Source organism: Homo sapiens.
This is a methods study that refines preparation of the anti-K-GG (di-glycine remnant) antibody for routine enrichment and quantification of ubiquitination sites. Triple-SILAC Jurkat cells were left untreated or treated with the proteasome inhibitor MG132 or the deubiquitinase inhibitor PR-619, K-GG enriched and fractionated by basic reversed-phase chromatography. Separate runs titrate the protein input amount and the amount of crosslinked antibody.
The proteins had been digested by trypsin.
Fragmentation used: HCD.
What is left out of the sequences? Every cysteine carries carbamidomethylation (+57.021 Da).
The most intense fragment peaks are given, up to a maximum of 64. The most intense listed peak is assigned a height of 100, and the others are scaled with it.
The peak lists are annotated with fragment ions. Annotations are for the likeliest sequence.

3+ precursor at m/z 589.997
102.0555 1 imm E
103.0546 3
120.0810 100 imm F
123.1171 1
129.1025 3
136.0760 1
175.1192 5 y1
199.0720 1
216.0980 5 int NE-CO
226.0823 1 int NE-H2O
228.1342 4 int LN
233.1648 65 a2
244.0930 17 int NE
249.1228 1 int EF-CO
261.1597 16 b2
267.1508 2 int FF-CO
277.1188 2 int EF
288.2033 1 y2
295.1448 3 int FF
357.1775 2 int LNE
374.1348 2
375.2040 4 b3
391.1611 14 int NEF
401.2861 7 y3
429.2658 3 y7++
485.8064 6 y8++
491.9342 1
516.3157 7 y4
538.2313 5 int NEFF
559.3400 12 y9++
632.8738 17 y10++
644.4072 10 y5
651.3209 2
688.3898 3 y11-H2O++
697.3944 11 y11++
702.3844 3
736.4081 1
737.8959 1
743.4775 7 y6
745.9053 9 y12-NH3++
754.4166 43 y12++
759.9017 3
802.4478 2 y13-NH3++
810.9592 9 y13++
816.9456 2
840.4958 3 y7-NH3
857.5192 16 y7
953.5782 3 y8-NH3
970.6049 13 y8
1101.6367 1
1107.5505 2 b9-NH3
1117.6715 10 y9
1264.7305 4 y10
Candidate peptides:
- FLNEFFLNVKDILR - high
PTMs: none | Chemical formula: C85H130N20O21 | Share of listed intensity explained: 95% | Bonds covered: 13 of 13 | From protein: Cysteine--tRNA ligase, cytoplasmic (CARS1, P49589) | Organism: Homo sapiens | Neutral mass: 1766.969 Da